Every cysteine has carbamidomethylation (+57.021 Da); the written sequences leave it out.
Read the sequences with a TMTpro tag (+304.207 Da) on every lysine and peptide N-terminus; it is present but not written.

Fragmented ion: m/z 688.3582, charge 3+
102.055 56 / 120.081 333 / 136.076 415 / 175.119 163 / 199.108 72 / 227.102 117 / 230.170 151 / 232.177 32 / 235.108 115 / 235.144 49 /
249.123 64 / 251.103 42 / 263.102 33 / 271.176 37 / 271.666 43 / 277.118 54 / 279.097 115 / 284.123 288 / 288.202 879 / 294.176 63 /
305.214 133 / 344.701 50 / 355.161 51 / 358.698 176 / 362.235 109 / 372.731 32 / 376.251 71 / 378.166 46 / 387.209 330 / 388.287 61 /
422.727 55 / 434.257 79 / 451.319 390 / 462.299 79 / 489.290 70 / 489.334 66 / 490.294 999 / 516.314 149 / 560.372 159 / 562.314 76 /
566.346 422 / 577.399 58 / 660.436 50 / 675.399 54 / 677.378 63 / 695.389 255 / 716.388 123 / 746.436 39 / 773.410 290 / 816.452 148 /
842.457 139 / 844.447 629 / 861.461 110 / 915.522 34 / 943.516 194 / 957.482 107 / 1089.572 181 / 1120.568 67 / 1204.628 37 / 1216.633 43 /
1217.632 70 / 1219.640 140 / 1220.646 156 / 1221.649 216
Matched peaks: 451.32 is y1 +K, 566.35 is y2 +D, 695.39 is y3 +E, 842.46 is y4 +F, 957.48 is y5 +D, 362.24 is b1 +G, 490.29 is b2 +Q, 716.39 is b4 +PE, 773.41 is b5 +G, 844.45 is b6 +A, 943.52 is b7 +V, 677.38 is y3-H2O, 462.30 is a2, 816.45 is a6, 915.52 is a7, 199.11 is internal PE-CO, 227.10 is internal PE, 235.11 is internal DF-CO, 249.12 is internal FE-CO, 251.10 is internal YD-CO, 263.10 is internal DF, 277.12 is internal FE, 279.10 is internal YD, 284.12 is internal PEG, 355.16 is internal QPE, 378.17 is internal VYD, 102.06 is immonium E, 120.08 is immonium F, 136.08 is immonium Y, 305.21 is intact tag
Leading candidate: GQPEGAVYDFEDK
Confidence in the match: confident
Lower-ranked matches: none
Modified residues: only the fixed ones
Formula: C80[13C]14H141N17[15N]4O30
Matched intensity: 60%
Neutral mass: 2062.053 Da
Order not fixed by the main ion series: P3-E4
Likely co-fragmented peptide: EQLADLDLR (2+, m/z 688.89): 175.12 is y1, 288.20 is y2, 516.31 is y4, 562.31 is b2, 675.40 is b3, 746.44 is b4, 861.46 is b5, 1089.57 is b7

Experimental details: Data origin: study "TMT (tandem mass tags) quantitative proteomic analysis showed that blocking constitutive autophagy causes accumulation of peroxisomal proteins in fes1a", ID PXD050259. Taxon: Arabidopsis thaliana. Recorded for this sample: material: seedlings; medium: MS solid medium. Protease used: trypsin. The peptide ions were fragmented by HCD; the mass spectrometer was Q Exactive HF.